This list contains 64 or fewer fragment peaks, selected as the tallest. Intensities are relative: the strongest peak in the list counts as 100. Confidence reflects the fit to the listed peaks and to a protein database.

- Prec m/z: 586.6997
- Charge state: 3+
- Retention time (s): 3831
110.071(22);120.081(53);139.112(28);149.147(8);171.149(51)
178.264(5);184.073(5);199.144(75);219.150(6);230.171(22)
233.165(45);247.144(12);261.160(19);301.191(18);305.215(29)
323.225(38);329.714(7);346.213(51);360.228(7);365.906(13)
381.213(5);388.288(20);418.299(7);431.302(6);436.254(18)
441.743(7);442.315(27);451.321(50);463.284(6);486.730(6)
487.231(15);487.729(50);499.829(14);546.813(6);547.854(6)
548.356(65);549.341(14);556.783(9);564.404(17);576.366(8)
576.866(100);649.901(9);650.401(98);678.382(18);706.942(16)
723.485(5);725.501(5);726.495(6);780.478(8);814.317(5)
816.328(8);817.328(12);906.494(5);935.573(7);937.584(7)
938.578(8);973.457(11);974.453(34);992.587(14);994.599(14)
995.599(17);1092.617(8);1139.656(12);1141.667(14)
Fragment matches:
  576.866 y5^2+
  650.401 y6^2+
  199.144 b2
  548.356 y4^2+
  120.081 F immonium
  346.213 b3
  171.149 a2
  451.321 y1
  233.165 int. FI-CO
  305.215 cleaved tag
  442.315 y2^2+
  261.160 int. FI
  706.942 y7^2+
  499.829 y3^2+
  247.144 int. VF
  780.478 y8^2+
  360.228 int. VFI
  219.150 int. VF-CO
Peptide call: VVFIFGPDK(+304.21)K(+304.21)
Probability correct: 99%
Competing matches: none
Explained intensity: 55%; Protein: Peroxiredoxin-6 (Prdx6, O08709); Location: 133-142; Observed mass: 1757.077 Da; Residues the ladder does not order: none

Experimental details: organism=Mus musculus. Sample details: material: heart. Protease for the digest: trypsin. Instrument used: Orbitrap Fusion Lumos. Fragmentation used: HCD.